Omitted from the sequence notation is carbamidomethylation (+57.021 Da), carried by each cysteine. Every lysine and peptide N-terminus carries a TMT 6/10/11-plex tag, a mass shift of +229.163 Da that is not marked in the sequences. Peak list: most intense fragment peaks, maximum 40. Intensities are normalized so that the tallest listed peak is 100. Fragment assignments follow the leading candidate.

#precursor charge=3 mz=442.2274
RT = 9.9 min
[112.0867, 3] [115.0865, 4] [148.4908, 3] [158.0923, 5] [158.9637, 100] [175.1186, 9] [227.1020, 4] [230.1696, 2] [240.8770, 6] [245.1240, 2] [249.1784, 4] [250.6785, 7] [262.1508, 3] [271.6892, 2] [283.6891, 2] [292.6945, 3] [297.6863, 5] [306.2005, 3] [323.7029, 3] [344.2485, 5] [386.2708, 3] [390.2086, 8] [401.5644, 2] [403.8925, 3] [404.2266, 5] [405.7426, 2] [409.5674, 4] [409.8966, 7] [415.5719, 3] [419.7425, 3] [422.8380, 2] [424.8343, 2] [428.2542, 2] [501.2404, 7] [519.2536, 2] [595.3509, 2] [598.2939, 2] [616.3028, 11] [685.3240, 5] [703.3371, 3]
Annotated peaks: 175.12 -> y1, 262.15 -> y2, 390.21 -> y3, 519.25 -> y4, 616.30 -> y5, 386.27 -> b1, 271.69 -> b2(2+), 158.09 -> y1-NH3, 245.12 -> y2-NH3, 501.24 -> y4-H2O, 598.29 -> y5-H2O, 685.32 -> y6-H3PO4, 306.20 -> b3-H3PO4(2+), 409.57 -> precursor-H3PO4(3+), 112.09 -> imm R-NH3, 230.17 -> tag ion
Candidate sequences:
1) RRS[Phospho]PEQSR (prob. 0.99)
Calculated mass: 1323.6612 Da
Matched intensity: 28%
Cleavages seen: 7 of 7
Protein: Protein FAM117B (FAM117B, Q6P1L5)
Protein positions: 178-185
Protein's organism: Homo sapiens
Observed mass: 1323.660 Da

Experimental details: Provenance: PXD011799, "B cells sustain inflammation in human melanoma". This one is from Homo sapiens. SDS lysis, FASP tryptic digestion, C18 desalting, TMT 10plex labelling, pooling, off-line high-pH reversed-phase fractionation (12 fractions), TiO2 phosphopeptide enrichment; nanoLC-MS/MS on Orbitrap Fusion Lumos. Conditions of this sample: material: EBV-immortalized B cells (peripheral blood and tumor-associated); extract: TiO2 phosphopeptide enrichment; fraction: 9. The proteins underwent trypsin digestion. Acquired on Orbitrap Fusion Lumos with HCD.